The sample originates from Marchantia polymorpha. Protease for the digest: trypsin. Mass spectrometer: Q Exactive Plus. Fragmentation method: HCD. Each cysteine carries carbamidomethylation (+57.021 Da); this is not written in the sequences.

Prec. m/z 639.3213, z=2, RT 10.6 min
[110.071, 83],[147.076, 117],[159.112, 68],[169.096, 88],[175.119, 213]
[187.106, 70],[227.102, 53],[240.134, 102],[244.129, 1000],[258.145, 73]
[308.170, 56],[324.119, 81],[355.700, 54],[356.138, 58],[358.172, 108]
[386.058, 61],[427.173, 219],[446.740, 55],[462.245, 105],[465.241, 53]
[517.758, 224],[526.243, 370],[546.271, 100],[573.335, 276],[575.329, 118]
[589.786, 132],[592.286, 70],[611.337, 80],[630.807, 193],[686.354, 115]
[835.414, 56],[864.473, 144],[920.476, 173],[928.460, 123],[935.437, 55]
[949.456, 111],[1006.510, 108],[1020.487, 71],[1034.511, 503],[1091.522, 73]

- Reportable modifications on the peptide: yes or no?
  No, there is none to report.

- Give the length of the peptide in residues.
  A total of 12 residues.

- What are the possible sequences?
  VSAANSRPHNPQ (near certain, 99%)

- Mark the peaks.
  244.13 -> y2; 1034.51 -> b10; 517.76 -> b10^2; 630.81 -> precursor-NH3^2; 920.48 -> b9; 589.79 -> y11^2; 147.08 -> y1; 686.35 -> b7; 949.46 -> y8; 358.17 -> y3; 1006.51 -> a10; 240.13 -> b3-H2O; 546.27 -> y10^2; 169.10 -> b2-H2O; 110.07 -> imm. H; 258.15 -> b3; 1091.52 -> y10; 1020.49 -> y9; 187.11 -> b2; 592.29 -> y5; 159.11 -> a2; 835.41 -> y7; 227.10 -> y2-NH3